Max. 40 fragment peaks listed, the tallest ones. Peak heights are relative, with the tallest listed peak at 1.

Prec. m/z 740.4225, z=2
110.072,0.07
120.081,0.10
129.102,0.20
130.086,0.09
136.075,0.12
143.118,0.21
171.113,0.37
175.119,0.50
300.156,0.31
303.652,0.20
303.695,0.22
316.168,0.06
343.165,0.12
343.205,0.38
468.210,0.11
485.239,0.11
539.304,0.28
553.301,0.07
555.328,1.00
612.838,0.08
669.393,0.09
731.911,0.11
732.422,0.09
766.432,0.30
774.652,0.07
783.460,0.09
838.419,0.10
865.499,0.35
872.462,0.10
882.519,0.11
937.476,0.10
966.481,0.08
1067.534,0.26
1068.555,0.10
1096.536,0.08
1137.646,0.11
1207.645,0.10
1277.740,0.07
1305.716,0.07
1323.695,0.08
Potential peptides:
1. AAIDNIVNLGRPAR [0.99]
Mods: none | Chemical formula: C63H110N22O19 | Calculated monoisotopic mass: 1478.8318 Da | Error: -0.9 ppm | Matched intensity: 66% | Taxon: Streptococcus mutans | Observed mass: 1478.830 Da | Residues the ladder does not order: N8-R11, P12-A13
What each peak is: 555.328 y10²⁺; 175.119 y1; 343.205 y3; 171.113 internal LG; 865.499 y8-NH3; 300.156 internal AID; 766.432 y7-NH3; 539.304 y5-NH3; 143.118 internal LG-CO; 731.911 parent-NH3²⁺; 468.210 b5-NH3; 485.239 b5; 882.519 y8; 1137.646 b11; 1207.645 y11-NH3; 783.460 y7; 669.393 y12²⁺; 612.838 y11²⁺; 1305.716 b13

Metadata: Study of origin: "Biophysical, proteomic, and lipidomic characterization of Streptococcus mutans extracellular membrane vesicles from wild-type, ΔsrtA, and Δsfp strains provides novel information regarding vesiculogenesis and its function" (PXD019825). Source organism: Streptococcus mutans serotype C. Recorded for this sample: material: cytoplasmic membrane; medium: Terleckyj defined medium; genotype: wild type. Protease: trypsin. The spectra were recorded on Q Exactive HF.